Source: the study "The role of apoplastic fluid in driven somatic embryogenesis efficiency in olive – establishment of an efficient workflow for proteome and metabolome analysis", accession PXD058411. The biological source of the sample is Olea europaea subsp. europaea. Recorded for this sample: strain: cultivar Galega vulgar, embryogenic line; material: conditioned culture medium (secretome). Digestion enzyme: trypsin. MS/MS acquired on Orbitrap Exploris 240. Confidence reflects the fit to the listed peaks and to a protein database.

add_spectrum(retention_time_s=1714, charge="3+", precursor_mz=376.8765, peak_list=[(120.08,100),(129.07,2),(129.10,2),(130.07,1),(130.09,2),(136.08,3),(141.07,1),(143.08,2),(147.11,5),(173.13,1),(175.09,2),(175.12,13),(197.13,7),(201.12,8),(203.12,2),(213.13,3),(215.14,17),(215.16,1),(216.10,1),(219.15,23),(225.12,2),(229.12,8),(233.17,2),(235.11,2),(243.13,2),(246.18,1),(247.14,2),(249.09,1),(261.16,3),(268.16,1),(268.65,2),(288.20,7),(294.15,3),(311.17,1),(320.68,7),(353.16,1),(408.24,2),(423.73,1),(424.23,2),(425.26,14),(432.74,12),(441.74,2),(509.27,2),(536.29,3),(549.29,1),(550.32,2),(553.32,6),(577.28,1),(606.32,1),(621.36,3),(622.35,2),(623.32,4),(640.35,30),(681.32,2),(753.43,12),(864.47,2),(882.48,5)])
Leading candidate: FVELSQHLR 0.99
Molecular formula: C51H81N15O14
Calculated monoisotopic mass: 1127.6087 Da
Share of listed intensity explained: 82%
Backbone bonds with an ion: 7 of 8
Protein match: ASPARTIC PROTEASE IN GUARD CELL 1-like (OLEA9_A087094, A0A8S0S7R2)
Position in protein: 383-391
Organism: Olea europaea
Observed mass: 1127.608 Da
Residues whose order the peaks leave open: F1-V2
Ion assignments: 120.08 (imm F) | 173.13 (internal LS-CO) | 175.12 (y1) | 201.12 (internal LS) | 213.13 (y3²⁺) | 215.14 (internal EL-CO) | 216.10 (internal SQ) | 219.15 (a2) | 225.12 (internal EL-H2O) | 229.12 (internal VE) | 243.13 (internal EL) | 247.14 (b2) | 268.65 (y4-NH3²⁺) | 288.20 (y2) | 320.68 (y5²⁺) | 353.16 (internal SQH) | 408.24 (y3-NH3) | 425.26 (y3) | 432.74 (y7-H2O²⁺) | 441.74 (y7²⁺) | 536.29 (y4-NH3) | 553.32 (y4) | 622.35 (y5-H2O) | 640.35 (y5) | 753.43 (y6) | 864.47 (y7-H2O) | 882.48 (y7)